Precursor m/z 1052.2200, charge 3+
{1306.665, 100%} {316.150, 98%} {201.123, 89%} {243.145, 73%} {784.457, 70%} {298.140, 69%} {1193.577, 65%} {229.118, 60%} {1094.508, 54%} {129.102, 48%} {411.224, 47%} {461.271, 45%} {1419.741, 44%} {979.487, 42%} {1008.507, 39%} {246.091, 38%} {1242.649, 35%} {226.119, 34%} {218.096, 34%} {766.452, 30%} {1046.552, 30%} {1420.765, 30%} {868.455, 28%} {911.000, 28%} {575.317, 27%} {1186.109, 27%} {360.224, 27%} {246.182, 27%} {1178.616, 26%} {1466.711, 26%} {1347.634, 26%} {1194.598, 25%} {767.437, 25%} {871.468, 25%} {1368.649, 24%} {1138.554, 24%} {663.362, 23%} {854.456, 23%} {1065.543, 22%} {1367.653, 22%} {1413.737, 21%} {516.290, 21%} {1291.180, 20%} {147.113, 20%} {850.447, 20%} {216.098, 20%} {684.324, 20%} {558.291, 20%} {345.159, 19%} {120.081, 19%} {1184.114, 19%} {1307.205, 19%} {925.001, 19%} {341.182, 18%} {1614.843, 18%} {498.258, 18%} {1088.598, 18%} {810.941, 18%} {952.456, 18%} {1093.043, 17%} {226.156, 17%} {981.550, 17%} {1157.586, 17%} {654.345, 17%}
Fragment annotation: {"147.113": "y1", "246.182": "y2", "360.224": "y3", "461.271": "y4", "575.317": "y5", "850.447": "y7", "979.487": "y8", "1094.508": "y9", "1193.577": "y10", "1306.665": "y11", "1419.741": "y12", "871.468": "y15^2+", "1157.586": "y20^2+", "1186.109": "y21^2+", "1242.649": "y22^2+", "229.118": "b2", "316.150": "b3", "784.457": "b7", "1413.737": "b13", "868.455": "b16^2+", "925.001": "b17^2+", "981.550": "b18^2+", "1088.598": "b20^2+", "129.102": "y1-18", "558.291": "y5-17", "298.140": "b3-18", "411.224": "b4-18", "654.345": "b6-17", "766.452": "b7-18", "767.437": "b7-17", "201.123": "a2", "1046.552": "parent-17^3+", "216.098": "internal NT", "243.145": "internal NK", "120.081": "immonium F"}
ID: DLSLNKLGIQTDDKGHIIVDEFQNTNVK [99%]
Share of listed intensity explained: 67% | Bonds covered: 17 of 27 | Order not shown by the fragments: D1-L2, L4-K6, I9-D13, K14-H16, F22-Q23
Probably co-isolated: NMVDPKDIDDDLEGEVTEEC(cam)GKFGAVNR (3+), giving b2 246.091, b3 345.159, y5 516.290, y6 663.362, y9 1008.507, y13 1466.711

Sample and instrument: Source organism: Homo sapiens. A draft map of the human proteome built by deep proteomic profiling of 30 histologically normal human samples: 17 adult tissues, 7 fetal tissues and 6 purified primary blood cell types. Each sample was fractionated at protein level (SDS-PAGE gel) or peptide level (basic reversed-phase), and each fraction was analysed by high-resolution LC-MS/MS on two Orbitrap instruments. Sample conditions: clinical group: histologically normal; time: fetal; material: ovary; extract: basic reversed-phase peptide fractionation; method: basic reversed-phase fractionation, LTQ Orbitrap Elite; fraction: 21. The peptides come from proteins digested with trypsin. Fragmentation = HCD.